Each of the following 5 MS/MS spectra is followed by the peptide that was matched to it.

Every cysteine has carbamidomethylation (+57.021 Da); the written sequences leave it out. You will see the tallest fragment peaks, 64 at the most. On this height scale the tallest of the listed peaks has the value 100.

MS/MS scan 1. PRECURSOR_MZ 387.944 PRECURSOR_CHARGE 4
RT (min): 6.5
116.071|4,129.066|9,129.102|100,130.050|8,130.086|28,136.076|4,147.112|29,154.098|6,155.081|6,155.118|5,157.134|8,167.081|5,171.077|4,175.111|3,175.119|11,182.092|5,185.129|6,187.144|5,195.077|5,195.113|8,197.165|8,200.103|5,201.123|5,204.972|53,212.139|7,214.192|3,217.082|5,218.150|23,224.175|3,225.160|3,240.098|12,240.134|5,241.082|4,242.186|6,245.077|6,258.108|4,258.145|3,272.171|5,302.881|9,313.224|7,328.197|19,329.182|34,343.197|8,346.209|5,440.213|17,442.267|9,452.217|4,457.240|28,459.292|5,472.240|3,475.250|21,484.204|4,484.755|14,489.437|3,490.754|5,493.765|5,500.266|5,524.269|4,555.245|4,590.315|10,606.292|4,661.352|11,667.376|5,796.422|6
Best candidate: KLAEKDEEMEQAK
Confidence in the match: 99%
Lower-ranked matches: none
Mods: none; Share of listed intensity explained: 52%; Bond coverage: 9 of 12; Neutral mass: 1547.747 Da; Stretches of unproven order: K1-L2, K5-D6
Fragment ions: y(1)-H2O 129.102, y(3)-NH3 329.182, y(1) 147.112, y(1)-NH3 130.086, y(4)-H2O 457.240, y(2) 218.150, y(4) 475.250, y(3)-H2O 328.197, b(4) 442.267, b(6)++ 343.197, b(3) 313.224, b(2) 242.186, b(7)-H2O 796.422, b(6)-H2O 667.376, y(3) 346.209, y(2)-NH3 201.123, y(5) 606.292, a(2) 214.192, b(2)-H2O 224.175, b(8)++ 472.240, b(2)-NH3 225.160

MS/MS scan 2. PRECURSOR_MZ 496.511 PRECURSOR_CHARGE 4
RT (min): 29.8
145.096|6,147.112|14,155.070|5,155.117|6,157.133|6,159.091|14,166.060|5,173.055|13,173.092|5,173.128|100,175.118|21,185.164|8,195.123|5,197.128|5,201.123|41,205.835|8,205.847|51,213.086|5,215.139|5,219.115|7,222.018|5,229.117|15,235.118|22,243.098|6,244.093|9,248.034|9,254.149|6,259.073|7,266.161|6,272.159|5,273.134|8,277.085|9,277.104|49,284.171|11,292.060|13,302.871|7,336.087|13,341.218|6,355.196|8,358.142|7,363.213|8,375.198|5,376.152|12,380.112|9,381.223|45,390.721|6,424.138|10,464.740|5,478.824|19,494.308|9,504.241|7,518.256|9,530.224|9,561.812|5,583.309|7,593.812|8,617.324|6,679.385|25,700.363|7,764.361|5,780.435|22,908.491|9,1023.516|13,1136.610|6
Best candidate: SIATVEM(ox)VIDGATGQLPHK
Confidence in the match: 99%
Lower-ranked matches: none
Mods: oxidation on M7; Share of listed intensity explained: 55%; Bond coverage: 11 of 18; Neutral mass: 1982.015 Da; Stretches of unproven order: S1-I2, T4-V8, G11-A12, G14-Q15
Fragment ions: a(2) 173.128, y(3) 381.223, b(2) 201.123, y(6) 679.385, internal PH 235.118, y(7) 780.435, internal VE 229.117, y(1) 147.112, internal DG 173.055, y(10) 1023.516, internal VEM(ox) 376.152, y(2) 284.171, internal EM(ox) 277.085, internal DGA 244.093, y(9) 908.491, y(4) 494.308, b(4)-H2O 355.196, y(3)-H2O 363.213, internal VEM(ox)-H2O 358.142, b(6)-H2O 583.309, internal EM(ox)-H2O 259.073, b(3)-H2O 254.149, y(7)++ 390.721, y(11) 1136.610, y(2)-H2O 266.161, internal AT-CO 145.096, internal AT 173.092, b(3) 272.159

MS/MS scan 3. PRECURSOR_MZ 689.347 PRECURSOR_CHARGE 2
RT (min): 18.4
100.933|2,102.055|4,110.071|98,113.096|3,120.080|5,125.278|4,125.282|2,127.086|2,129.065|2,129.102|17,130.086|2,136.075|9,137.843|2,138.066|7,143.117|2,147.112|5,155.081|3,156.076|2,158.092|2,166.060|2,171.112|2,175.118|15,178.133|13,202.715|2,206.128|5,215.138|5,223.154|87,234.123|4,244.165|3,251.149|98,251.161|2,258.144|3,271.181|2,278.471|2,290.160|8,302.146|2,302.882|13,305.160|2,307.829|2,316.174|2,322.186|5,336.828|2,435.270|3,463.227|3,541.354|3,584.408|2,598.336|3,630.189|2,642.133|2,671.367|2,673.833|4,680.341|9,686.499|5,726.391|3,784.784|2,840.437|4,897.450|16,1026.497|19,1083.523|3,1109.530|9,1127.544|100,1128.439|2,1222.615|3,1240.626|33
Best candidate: HLTEGNQYLFR
Confidence in the match: 99%
Lower-ranked matches: none
Mods: none; Share of listed intensity explained: 78%; Bond coverage: 10 of 10; Neutral mass: 1376.679 Da; Stretches of unproven order: none
Fragment ions: y(9) 1127.544, imm H 110.071, b(2) 251.149, a(2) 223.154, y(10) 1240.626, y(8) 1026.497, y(7) 897.450, y(1) 175.118, imm Y 136.075, prec-H2O++ 680.341, y(9)-H2O 1109.530, y(2) 322.186, imm F 120.080, internal LT 215.138, y(6) 840.437, imm E 102.055, y(10)-H2O 1222.615, y(4) 598.336, b(4)-H2O 463.227, y(5) 726.391, y(3) 435.270, y(1)-NH3 158.092, y(2)-NH3 305.160

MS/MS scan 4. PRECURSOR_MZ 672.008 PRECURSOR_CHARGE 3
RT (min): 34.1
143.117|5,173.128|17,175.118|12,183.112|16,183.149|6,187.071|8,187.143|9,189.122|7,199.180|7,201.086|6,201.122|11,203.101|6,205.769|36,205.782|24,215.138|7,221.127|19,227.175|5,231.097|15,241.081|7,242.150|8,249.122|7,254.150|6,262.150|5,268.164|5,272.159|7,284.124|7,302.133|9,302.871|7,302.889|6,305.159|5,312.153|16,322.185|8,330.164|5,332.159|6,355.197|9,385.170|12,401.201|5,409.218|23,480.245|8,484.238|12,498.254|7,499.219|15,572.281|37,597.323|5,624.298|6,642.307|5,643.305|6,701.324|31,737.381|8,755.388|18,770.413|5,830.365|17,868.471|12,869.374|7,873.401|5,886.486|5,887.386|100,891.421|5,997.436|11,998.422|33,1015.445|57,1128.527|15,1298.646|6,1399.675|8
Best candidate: VTEATITGLIQGEEYSFR
Confidence in the match: 99%
Lower-ranked matches: none
Mods: none; Share of listed intensity explained: 73%; Bond coverage: 13 of 17; Neutral mass: 2013.002 Da; Stretches of unproven order: V1-T2, T5-I6, T7-L9
Fragment ions: y(7) 887.386, y(8) 1015.445, y(4) 572.281, y(8)-NH3 998.422, y(5) 701.324, y(3) 409.218, b(8)-H2O 755.388, y(6) 830.365, a(2) 173.128, b(3)-H2O 312.153, b(2)-H2O 183.112, internal TE 231.097, y(9) 1128.527, y(8)-H2O++ 499.219, b(5)-H2O 484.238, y(1) 175.118, b(9)-H2O 868.471, b(2) 201.122, y(8)-H2O 997.436, internal TEA 302.133, internal TI-CO 187.143, internal IQ 242.150, y(2) 322.185, y(12) 1399.675, internal GE 187.071, internal ITG 272.159, y(7)-H2O 869.374, internal TI 215.138, internal LI-CO 199.180, internal TEA-H2O 284.124, internal ITG-H2O 254.150, internal EA 201.086, internal TE-CO 203.101, b(6)-H2O 597.323, b(3) 330.164, y(2)-NH3 305.159, internal LI 227.175, b(9) 886.486, b(4) 401.201

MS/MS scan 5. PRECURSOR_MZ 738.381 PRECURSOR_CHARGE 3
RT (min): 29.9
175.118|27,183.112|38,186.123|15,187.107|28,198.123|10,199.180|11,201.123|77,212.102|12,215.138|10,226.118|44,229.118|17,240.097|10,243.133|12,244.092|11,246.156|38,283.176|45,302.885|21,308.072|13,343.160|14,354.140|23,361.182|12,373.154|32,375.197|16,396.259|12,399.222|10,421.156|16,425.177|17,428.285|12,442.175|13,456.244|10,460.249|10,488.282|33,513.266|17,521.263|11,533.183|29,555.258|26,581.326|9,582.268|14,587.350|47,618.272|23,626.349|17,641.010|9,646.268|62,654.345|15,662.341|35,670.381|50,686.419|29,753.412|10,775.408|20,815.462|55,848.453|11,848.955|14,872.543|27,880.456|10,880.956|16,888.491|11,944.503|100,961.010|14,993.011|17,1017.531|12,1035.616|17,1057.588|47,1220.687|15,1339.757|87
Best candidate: EVPQM(ox)CIPGKIEEVVLEAR
Confidence in the match: 99%
Lower-ranked matches: none
Mods: oxidation on M5; Share of listed intensity explained: 68%; Bond coverage: 12 of 18; Neutral mass: 2212.121 Da; Stretches of unproven order: E1-V2, P3-Q4, M5-I7, P8-K10
Fragment ions: y(8) 944.503, y(12) 1339.757, a(2) 201.123, internal PQM(ox)CI 646.268, y(7) 815.462, y(12)++ 670.381, y(9) 1057.588, y(5) 587.350, internal PGK 283.176, internal PQ 226.118, y(2) 246.156, y(17)+++ 662.341, y(4) 488.282, internal PQM(ox) 373.154, y(6) 686.419, internal PQM(ox)C 533.183, y(1) 175.118, y(17)++ 993.011, b(2) 229.118, internal M(ox)CI 421.156, y(3) 375.197, y(15)++ isotope 880.956, internal PGKIEE 654.345, internal GK 186.123, y(17)-CH4SO++ 961.010, y(15)-CH4SO++ isotope 848.955, internal M(ox)C 308.072, internal IPGK 396.259, internal IE 243.133, y(15)-CH4SO++ 848.453, internal PQ-CO 198.123, y(15)++ 880.456, internal IE-CO 215.138

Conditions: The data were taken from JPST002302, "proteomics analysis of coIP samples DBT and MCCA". The sample was sourced from Mus musculus. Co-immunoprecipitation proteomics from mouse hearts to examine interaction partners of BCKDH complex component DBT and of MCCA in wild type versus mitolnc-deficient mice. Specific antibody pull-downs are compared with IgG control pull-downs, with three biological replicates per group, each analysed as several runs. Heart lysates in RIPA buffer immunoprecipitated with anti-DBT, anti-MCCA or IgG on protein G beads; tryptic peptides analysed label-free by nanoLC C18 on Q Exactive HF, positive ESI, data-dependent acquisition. For digestion, trypsin was used. For these spectra the fragmentation method was HCD.